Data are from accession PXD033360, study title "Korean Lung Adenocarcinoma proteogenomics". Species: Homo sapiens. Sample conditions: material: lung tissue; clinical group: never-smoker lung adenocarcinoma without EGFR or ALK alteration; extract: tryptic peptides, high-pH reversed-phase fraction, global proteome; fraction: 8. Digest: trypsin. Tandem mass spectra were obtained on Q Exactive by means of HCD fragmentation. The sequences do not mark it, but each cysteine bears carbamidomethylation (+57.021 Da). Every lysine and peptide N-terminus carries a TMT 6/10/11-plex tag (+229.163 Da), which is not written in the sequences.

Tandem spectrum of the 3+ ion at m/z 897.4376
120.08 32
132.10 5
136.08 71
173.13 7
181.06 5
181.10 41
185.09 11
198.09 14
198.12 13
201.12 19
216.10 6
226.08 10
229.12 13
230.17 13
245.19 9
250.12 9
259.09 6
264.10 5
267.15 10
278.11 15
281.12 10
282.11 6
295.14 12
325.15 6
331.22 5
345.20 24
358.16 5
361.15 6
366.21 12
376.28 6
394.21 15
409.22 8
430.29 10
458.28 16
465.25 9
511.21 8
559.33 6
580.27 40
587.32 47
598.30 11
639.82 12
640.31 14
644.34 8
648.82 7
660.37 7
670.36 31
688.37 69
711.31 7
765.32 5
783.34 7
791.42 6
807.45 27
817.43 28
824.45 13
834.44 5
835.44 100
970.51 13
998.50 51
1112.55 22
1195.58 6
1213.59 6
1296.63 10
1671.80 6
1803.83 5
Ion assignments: {"b5": 835.44, "imm. Y": 136.08, "b4": 688.37, "b6": 998.50, "b3": 587.32, "imm. F": 120.08, "b4-H2O": 670.36, "b5-H2O": 817.43, "a5": 807.45, "b1": 345.20, "b7": 1112.55, "int. TV": 201.12, "b2": 458.28, "int. YN": 278.11, "int. NT-H2O": 198.09, "a6": 970.51, "int. VE": 229.12, "whole tag": 230.17, "a2": 430.29, "b9-H2O": 1296.63, "y2": 245.19, "int. YN-CO": 250.12, "int. TV-CO": 173.13, "a4": 660.37, "int. NT": 216.10, "b12": 1671.80, "int. EE": 259.09, "b8-H2O": 1195.58, "a3": 559.33, "b8": 1213.59, "y1": 132.10, "int. VEE": 358.16}
Candidate: DIETFYNTTVEEM(ox)PMNVADLI
Match probability: 0.60
Lower-ranked matches: DIETFYNTTVEEMPM(ox)NVADLI, probability 0.30
Organism: Homo sapiens | Precursor neutral mass: 2689.291 Da